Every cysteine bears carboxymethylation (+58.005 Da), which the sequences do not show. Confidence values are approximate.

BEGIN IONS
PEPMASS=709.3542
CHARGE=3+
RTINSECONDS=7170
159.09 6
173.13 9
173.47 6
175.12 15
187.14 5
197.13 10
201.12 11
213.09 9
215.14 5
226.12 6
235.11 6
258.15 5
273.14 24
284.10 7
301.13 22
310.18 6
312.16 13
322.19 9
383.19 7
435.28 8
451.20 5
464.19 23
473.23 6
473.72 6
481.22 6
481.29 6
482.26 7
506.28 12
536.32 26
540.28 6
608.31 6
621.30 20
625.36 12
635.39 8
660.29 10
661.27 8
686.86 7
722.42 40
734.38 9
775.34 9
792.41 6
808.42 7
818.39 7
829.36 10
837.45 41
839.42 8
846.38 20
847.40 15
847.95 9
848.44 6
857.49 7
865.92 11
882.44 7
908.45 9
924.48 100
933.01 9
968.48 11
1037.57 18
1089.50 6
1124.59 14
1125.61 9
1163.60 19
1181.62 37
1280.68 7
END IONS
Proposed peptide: NWYPDVAVGSLSDSVTIFR
Conf.: near certain
Alternative assignments: -
Modified residues: none
Chemical formula: C97H144N24O30
Theoretical neutral mass: 2125.0480 Da
Bond coverage: 15 of 18
Residues the ladder does not order: N1-W2, P4-V6
Identified fragments: 924.48 = y8 | 837.45 = y7 | 722.42 = y6 | 1181.62 = y11 | 536.32 = y4 | 273.14 = a2 | 464.19 = b3 | 301.13 = b2 | 846.38 = b7 | 1163.60 = y11-H2O | 1037.57 = y9 | 175.12 = y1 | 1124.59 = y10 | 312.16 = int. PDV | 201.12 = int. SL | 829.36 = b7-NH3 | 197.13 = int. TI-H2O | 775.34 = b6 | 213.09 = int. PD | 173.13 = int. SL-CO | 322.19 = y2 | 635.39 = y5 | 435.28 = y3 | 1280.68 = y12 | 383.19 = int. PDVA | 482.26 = int. PDVAV | 284.10 = b2-NH3 | 1089.50 = b10 | 159.09 = W immonium | 215.14 = int. TI | 187.14 = int. TI-CO

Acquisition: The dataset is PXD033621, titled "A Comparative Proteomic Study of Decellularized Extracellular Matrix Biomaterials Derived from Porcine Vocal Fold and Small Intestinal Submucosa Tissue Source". In terms of species, the sample is from Sus scrofa. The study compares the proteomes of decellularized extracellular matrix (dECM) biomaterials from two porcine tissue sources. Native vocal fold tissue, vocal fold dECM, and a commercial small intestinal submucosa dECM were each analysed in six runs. The sample: material: vocal fold; treatment: decellularized. Digestion of the proteins employed trypsin. Data were collected on Orbitrap Fusion.